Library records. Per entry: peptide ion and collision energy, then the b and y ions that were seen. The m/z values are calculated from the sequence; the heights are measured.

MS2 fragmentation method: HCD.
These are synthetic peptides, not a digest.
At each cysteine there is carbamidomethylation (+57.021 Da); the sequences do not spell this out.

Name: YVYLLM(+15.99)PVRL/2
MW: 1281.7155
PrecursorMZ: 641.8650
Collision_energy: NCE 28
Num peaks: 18
263.139 100 b2
288.203 15 y2
316.183 2 y5++
372.725 16 y6++
426.202 50 b3
429.267 6 y7++
484.324 64 y4
510.799 39 y8++
539.286 13 b4
560.333 2 y9++
576.318 1 b9++
631.360 42 y5
652.370 5 b5
744.444 52 y6
799.406 4 b6
857.528 28 y7
1020.591 65 y8
1119.659 3 y9

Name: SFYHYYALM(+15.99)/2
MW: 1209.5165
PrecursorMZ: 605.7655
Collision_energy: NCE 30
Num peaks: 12
166.053 100 y1
235.108 5 b2
279.137 25 y2
350.174 3 y3
398.171 4 b3
535.230 18 b4
698.293 23 b5
813.360 1 y6
861.357 19 b6
932.394 40 b7
976.423 3 y7
1045.478 11 b8

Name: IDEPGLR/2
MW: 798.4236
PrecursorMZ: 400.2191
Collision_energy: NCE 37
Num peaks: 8
175.119 28 y1
221.642 4 y4++
229.118 19 b2
288.203 3 y2
345.224 13 y3
442.277 100 y4
571.320 25 y5
686.347 27 y6

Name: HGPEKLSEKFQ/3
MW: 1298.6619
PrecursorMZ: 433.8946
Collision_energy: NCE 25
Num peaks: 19
147.076 20 y1
195.088 23 b2
275.143 7 b5++
294.145 10 y2
319.661 6 y5++
331.685 71 b6++
375.201 12 b7++
376.203 21 y6++
421.183 41 b4
439.722 5 b8++
440.250 11 y7++
503.769 10 b9++
549.278 59 b5
551.282 22 y4
553.298 30 y9++
577.304 32 b10++
581.809 67 y10++
638.314 100 y5
751.398 20 y6

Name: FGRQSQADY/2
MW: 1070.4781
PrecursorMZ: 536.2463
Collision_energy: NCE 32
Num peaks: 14
182.081 96 y1
288.648 4 b5++
297.108 54 y2
352.677 16 b6++
361.198 13 b3
368.145 4 y3
388.196 10 b7++
445.709 28 b8++
489.257 10 b4
576.289 24 b5
704.347 69 b6
775.385 65 b7
890.411 100 b8
924.417 12 y8

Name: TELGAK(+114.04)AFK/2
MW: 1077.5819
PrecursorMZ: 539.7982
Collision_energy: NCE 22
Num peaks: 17
147.113 7 y1
231.098 100 b2
294.181 7 y2
344.182 21 b3
365.218 7 y3
401.203 4 b4
424.753 53 y7++
472.240 4 b5
489.274 6 y8++
607.356 10 y4
678.393 9 y5
714.378 4 b6
735.415 65 y6
785.415 4 b7
848.499 85 y7
932.484 7 b8
977.541 2 y8

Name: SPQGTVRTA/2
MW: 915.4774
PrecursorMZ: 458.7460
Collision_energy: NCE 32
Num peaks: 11
185.092 21 b2
191.103 3 y2
313.151 5 b3
347.204 12 y3
366.704 2 y7++
370.172 2 b4
415.230 48 y8++
446.272 9 y4
547.320 14 y5
604.341 100 y6
732.400 76 y7

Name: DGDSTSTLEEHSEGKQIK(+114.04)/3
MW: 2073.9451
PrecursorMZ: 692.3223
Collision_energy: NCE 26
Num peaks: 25
173.056 18 b2
261.156 15 y1
288.083 35 b3
374.240 5 y2
375.115 14 b4
476.162 5 b5
502.298 2 y3
520.778 3 y8++
563.194 1 b6
585.299 6 y9++
649.820 16 y10++
664.242 1 b7
687.415 5 y5
706.362 19 y11++
756.886 37 y12++
800.402 100 y13++
816.457 3 y6
850.926 67 y14++
894.442 66 y15++
903.489 6 y7
907.906 1 b17++
951.956 21 y16++
980.466 2 y17++
1040.548 3 y8
1169.591 2 y9